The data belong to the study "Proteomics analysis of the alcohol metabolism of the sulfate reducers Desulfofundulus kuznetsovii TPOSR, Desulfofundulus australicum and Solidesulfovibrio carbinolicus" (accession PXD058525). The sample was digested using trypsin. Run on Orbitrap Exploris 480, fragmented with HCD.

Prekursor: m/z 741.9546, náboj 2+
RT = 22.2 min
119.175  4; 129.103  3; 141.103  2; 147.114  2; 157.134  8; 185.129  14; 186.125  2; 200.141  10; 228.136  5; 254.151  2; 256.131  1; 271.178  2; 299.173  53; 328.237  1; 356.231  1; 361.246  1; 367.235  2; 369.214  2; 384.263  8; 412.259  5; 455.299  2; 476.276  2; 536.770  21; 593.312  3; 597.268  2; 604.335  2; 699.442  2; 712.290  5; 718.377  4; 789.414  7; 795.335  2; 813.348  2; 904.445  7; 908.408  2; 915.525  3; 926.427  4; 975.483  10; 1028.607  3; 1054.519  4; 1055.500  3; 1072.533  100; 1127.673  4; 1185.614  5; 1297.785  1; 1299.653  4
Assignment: GKGIVLSEPSVVAVK
Reliability: 0.90
Could also be: none
Molecular formula: C67H119N17O20
Monoisotopic mass: 1481.8817 Da
Matched intensity: 8%
Backbone bonds with an ion: 6 of 14
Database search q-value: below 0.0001
Source protein: Cell shape-determining protein MreB (mreB, A0A4P6HS81)
Stretches of unproven order: G1-K2, G3-I4, S7-E8, P9-V14
Fragment annotation: 129.103 is y(1)-H2O | 147.114 is y(1) | 186.125 is b(2) | 328.237 is a(4) | 356.231 is b(4) | 455.299 is b(5) | 699.442 is y(7) | 915.525 is y(9) | 1028.607 is y(10) | 1127.673 is y(11) | 1297.785 is y(13)
Likely interfering peptide: ALNLPADANQDTIK (2+), giving 185.129 is b(2) | 299.173 is b(3) | 361.246 is y(3) | 412.259 is b(4) | 476.276 is y(4) | 604.335 is y(5) | 718.377 is y(6) | 789.414 is y(7) | 904.445 is y(8) | 975.483 is y(9) | 1072.533 is y(10) | 1185.614 is y(11) | 1299.653 is y(12)